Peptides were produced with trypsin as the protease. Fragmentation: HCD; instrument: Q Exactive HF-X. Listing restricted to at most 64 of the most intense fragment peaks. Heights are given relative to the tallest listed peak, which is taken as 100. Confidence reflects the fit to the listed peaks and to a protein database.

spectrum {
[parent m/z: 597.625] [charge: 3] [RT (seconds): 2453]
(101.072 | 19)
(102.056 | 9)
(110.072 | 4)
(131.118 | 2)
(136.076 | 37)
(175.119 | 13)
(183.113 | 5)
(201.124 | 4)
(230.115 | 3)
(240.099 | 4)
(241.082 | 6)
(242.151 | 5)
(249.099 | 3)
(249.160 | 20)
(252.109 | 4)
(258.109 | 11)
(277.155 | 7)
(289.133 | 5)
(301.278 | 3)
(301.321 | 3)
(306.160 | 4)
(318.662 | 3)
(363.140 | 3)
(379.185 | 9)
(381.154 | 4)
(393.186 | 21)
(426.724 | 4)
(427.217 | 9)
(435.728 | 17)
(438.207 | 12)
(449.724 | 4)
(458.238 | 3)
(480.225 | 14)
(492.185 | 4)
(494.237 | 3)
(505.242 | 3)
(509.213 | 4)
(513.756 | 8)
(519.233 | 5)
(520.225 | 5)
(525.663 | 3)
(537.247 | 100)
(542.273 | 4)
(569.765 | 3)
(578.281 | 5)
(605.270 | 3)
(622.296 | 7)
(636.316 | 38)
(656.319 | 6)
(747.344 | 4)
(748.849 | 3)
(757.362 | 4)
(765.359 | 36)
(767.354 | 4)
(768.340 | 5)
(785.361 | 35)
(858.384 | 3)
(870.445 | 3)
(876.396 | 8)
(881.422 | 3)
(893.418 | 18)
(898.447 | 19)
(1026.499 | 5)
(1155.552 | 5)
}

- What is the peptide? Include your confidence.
  YLQHNEIQEVGSSMR
How sure: 0.99

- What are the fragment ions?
  101.072 imm. Q; 102.056 imm. E; 110.072 imm. H; 136.076 imm. Y; 175.119 y1; 230.115 int. QE-CO; 240.099 int. QE-H2O; 242.151 int. LQ; 249.160 a2; 252.109 int. HN; 258.109 int. QE; 277.155 b2; 289.133 y2-NH3; 306.160 y2; 318.662 y6++; 363.140 int. HNE-H2O; 381.154 int. HNE; 438.207 y8-H2O++; 449.724 b7++; 480.225 y4; 494.237 int. HNEI; 505.242 b8-NH3++; 509.213 int. QHNE; 513.756 b8++; 519.233 y5-H2O; 520.225 y5-NH3; 537.247 y5; 542.273 b4; 569.765 b9-NH3++; 578.281 b9++; 636.316 y6; 656.319 b5; 747.344 y7-H2O; 748.849 y13-H2O++; 757.362 a6; 765.359 y7; 767.354 b6-H2O; 768.340 b6-NH3; 785.361 b6; 870.445 a7; 876.396 y8-NH3; 881.422 b7-NH3; 893.418 y8; 898.447 b7; 1026.499 b8; 1155.552 b9

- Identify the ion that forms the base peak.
  The ion observed at m/z 537.247 is y5. It represents the last 5 residues (GSSMR), charge 1+.

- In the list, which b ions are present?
  b2, b4, b5, b6, b7, b8 and b9.

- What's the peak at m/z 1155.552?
  It is b9 at m/z 1155.552: the first 9 residues (YLQHNEIQE), charge 1+.